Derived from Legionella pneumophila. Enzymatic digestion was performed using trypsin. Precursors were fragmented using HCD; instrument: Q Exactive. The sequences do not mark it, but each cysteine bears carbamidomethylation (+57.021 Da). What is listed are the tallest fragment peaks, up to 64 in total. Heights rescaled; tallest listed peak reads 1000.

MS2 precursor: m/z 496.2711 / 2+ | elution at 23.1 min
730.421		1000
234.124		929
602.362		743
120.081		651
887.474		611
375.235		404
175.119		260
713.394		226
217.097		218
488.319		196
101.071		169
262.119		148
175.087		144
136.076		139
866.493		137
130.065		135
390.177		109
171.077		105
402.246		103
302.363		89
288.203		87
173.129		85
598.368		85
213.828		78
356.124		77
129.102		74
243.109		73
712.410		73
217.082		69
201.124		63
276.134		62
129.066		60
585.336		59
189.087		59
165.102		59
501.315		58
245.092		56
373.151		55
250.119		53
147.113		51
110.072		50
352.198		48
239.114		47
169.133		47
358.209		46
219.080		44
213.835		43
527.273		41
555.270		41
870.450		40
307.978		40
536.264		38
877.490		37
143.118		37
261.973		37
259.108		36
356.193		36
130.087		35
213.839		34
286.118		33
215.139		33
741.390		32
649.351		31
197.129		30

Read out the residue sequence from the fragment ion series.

Precursor: m/z 496.2711; charge: 2+; neutral mass: 990.528 Da.

y series, C-terminal residue first, counted from water plus a proton (19.018):
y1 175.119: +156.101 = R
y2 288.203: +113.084 = L/I
y3 375.235: +87.032 = S
y4 488.319: +113.084 = L/I
y5 602.362: +114.043 = N
y6 730.421: +128.059 = Q
y7 877.490: +147.069 = F
Intact peptide (MH+) less the final y ion: 114.04 = N

b-ion series, N-terminus onward, starting at 1.007 (a proton):
b2 262.119: +261.112 = a mass that would fit F + N
b3 390.177: +128.058 = Q

Assigned peptide NFQNISIR, theoretical mass 990.525 Da. These steps cannot tell L from I.

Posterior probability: 99%
Matched peaks: 101.071 is immonium Q; 120.081 is immonium F; 173.129 is internal IS-CO; 175.119 is y1; 201.124 is internal IS; 234.124 is a2; 243.109 is internal QN; 245.092 is b2-NH3; 262.119 is b2; 276.134 is internal FQ; 288.203 is y2; 356.193 is internal QNI; 358.209 is y3-NH3; 373.151 is b3-NH3; 375.235 is y3; 390.177 is b3; 488.319 is y4; 585.336 is y5-NH3; 602.362 is y5; 712.410 is y6-H2O; 713.394 is y6-NH3; 730.421 is y6; 877.490 is y7